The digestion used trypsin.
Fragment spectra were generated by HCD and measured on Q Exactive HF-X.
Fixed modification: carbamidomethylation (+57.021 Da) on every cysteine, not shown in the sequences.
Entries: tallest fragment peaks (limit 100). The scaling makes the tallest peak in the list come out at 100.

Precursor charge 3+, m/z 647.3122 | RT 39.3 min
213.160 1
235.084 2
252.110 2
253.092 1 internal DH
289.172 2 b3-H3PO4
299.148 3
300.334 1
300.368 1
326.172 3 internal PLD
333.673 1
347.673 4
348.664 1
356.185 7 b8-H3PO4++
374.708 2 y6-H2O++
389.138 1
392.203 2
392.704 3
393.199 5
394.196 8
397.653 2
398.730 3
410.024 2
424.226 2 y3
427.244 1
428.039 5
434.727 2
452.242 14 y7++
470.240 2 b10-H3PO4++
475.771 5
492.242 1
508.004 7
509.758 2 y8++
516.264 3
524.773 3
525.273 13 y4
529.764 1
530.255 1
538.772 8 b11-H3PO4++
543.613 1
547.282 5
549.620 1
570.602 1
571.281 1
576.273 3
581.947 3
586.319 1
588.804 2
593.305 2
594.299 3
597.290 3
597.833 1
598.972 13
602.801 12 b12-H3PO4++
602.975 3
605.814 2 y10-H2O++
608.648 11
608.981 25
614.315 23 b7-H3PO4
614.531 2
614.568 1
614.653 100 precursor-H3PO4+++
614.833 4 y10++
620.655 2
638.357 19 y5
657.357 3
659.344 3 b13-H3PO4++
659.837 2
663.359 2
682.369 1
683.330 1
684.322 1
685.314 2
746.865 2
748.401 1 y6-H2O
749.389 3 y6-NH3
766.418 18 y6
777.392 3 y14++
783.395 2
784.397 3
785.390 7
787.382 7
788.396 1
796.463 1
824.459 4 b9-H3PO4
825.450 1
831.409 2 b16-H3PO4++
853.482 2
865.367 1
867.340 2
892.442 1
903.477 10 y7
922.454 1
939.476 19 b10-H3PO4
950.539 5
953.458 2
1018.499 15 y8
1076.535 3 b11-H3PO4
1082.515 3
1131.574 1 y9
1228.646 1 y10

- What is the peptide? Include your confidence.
  GS[Phospho]R[Label:13C(6)]GPGNPLDHQITNER[Label:13C(6)] (prob. 99%)

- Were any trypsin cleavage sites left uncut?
  No.

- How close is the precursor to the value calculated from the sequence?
  theoretical_mz=647.3106; error=+2.5 ppm.

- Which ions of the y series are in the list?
  y3, y4, y5, y6, y7, y8, y9, y10 and y14.

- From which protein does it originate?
  Melanoma inhibitory activity protein 2 (MIA2, Q96PC5), residues 1166 to 1182.